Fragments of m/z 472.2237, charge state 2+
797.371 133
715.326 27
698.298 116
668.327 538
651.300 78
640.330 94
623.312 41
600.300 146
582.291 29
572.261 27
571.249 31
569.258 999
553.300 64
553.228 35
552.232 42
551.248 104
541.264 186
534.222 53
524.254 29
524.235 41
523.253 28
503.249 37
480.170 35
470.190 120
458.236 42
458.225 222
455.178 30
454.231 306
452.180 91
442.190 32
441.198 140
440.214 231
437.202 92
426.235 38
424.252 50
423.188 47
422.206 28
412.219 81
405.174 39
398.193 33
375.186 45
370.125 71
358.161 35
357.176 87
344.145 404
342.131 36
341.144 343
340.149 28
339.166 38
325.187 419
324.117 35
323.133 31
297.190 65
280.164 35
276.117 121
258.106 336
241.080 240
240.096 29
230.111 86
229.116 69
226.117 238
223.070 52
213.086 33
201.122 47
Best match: VEDPQVEQ (confidence 0.99)
PTMs: none; Molecular formula: C39H62N10O17; Calculated monoisotopic mass: 942.4294 Da; Mass error: +3.6 ppm; Intensity explained: 75%; Bonds covered: 6 of 7; Protein: Insulin-1 (Ins1, P01325); Measured neutral mass: 942.433 Da; Order not shown by the fragments: V1-E2
Ion assignments:
- 569.26: b5
- 668.33: b6
- 325.19: internal-PQV
- 344.15: b3
- 341.14: internal-DPQ
- 258.11: y2-H2O
- 454.23: internal-PQVE
- 226.12: internal-PQ
- 440.21: internal-DPQV
- 541.26: a5
- 600.30: y5
- 441.20: b4
- 797.37: b7
- 276.12: y2
- 470.19: internal-EDPQ
- 698.30: y6-NH3
- 551.25: b5-H2O
- 640.33: a6
- 357.18: y3-H2O
- 651.30: b6-NH3
- 229.12: b2
- 423.19: b4-H2O
- 201.12: a2
- 375.19: y3
- 552.23: b5-NH3
- 503.25: y4
- 342.13: internal-EDP
- 324.12: internal-EDP-H2O
- 358.16: y3-NH3
- 213.09: internal-DP
- 582.29: y5-H2O
- 715.33: y6

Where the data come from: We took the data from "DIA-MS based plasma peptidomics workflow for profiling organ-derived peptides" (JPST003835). Species sampled: Mus musculus. Sample conditions: material: pancreas; extract: endogenous peptide extract. Digestion enzyme: none used. These spectra were measured on timsTOF HT.